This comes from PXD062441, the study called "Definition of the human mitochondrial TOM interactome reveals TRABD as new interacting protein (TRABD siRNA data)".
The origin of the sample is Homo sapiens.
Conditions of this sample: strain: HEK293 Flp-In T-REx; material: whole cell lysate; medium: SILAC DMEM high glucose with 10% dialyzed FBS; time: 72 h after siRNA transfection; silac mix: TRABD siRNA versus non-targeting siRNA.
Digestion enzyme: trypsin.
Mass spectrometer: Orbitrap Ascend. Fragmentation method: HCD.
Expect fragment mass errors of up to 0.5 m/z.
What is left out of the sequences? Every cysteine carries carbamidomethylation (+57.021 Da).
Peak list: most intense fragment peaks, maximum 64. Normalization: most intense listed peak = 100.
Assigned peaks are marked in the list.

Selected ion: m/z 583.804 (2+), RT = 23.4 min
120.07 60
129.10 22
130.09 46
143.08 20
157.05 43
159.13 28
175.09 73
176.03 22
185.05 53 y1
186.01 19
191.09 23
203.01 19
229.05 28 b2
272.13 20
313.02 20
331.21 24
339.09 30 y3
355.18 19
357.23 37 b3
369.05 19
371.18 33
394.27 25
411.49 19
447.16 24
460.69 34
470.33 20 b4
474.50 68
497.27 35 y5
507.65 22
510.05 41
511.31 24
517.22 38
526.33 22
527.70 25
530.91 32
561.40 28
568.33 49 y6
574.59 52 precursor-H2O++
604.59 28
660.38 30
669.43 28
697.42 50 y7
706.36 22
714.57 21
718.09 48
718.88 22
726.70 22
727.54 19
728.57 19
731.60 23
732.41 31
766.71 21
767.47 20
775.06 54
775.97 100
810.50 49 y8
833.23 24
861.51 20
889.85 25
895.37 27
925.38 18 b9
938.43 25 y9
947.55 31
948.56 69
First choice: VEQIEAGTPGR(+10) (confident, 99%)
Modifications: a heavy SILAC label on R11
Chemical formula: C42[13C]6H81N11[15N]4O18
Theoretical neutral mass: 1165.5967 Da
Explained intensity: 22%
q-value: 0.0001
From protein: Thioredoxin reductase 1, cytoplasmic (TXNRD1, Q16881)
Position in protein: 406-416
Observed mass: 1165.593 Da